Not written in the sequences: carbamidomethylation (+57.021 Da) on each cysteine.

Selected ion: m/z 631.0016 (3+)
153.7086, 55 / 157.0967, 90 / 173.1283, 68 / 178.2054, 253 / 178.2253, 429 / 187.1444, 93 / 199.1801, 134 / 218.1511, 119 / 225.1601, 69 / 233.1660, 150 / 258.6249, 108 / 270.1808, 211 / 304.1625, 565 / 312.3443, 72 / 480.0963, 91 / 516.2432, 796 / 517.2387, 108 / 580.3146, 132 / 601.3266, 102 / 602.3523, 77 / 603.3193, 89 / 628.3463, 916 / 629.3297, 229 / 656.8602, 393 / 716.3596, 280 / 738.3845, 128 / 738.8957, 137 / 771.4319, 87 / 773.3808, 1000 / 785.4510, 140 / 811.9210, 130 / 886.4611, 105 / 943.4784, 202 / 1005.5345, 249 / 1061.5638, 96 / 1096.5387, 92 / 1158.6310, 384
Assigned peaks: y2 +ER (304.1625), y4 +PD (516.2432), y4^2 (258.6249), y5 +I (629.3297), y6 +S (716.3596), y7 +G (773.3808), y8 +L (886.4611), y9 +G (943.4784), b5 (601.3266), b7 +AL (785.4510), b9 +YG (1005.5345), b11-NH3 (1158.6310)
Putative peptide: GSTK(+114.04)IALYGLGSIPDER
Conf.: confident
Mods: a diglycine remnant of ubiquitin on K4
Monoisotopic mass: 1889.9847 Da
Precursor error: -0.9 ppm
Share of listed intensity explained: 50%
From protein: Double-strand break repair protein MRE11 (MRE11, P49959)
Location: 172-188
Precursor neutral mass: 1889.983 Da

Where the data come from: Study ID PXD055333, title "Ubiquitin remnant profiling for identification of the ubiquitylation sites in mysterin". The sample derives from Homo sapiens. Sample details: strain: HEK293T; material: cells; genotype: mysterin RING finger mutant (H4014N) overexpression; extract: K-ε-GG ubiquitin remnant peptide enrichment. Digest: trypsin. Acquisition: HCD on Orbitrap Fusion Lumos.